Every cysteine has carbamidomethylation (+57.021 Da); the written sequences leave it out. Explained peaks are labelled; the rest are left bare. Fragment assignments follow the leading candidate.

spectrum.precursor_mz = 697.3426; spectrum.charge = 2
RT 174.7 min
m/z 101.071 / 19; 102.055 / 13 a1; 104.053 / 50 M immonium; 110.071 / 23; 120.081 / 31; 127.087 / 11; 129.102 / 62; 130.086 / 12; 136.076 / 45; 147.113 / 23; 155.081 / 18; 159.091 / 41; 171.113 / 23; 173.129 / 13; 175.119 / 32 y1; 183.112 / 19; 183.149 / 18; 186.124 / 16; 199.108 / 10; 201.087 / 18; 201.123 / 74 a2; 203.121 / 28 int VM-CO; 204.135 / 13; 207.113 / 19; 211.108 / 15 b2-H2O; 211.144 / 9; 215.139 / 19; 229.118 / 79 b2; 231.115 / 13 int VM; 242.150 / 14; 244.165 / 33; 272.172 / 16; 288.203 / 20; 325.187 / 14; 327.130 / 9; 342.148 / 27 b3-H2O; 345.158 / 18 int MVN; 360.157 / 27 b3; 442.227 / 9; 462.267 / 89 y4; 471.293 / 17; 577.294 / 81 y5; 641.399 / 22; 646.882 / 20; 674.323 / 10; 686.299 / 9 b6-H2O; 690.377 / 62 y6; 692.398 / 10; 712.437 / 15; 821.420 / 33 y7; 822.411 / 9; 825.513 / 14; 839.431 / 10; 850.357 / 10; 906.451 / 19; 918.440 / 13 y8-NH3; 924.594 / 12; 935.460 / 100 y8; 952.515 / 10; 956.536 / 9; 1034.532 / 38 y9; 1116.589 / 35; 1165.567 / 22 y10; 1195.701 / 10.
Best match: EVMVNMLN(deam)SLSR (0.99)
PTMs: deamidation on N8
Elemental formula: C57H100N16O20S2
Intensity explained: 50%
Protein: Sperm microtubule inner protein 6 (SPMIP6, Q8NCR6)
Location: 160-171
Species: Homo sapiens
Precursor neutral mass: 1392.671 Da
Order not fixed by the main ion series: E1-V2, S9-S11

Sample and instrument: Source organism: Homo sapiens. Experimental condition: material: ejaculated spermatozoa. For digestion, trypsin was used. The peptide ions were fragmented by HCD.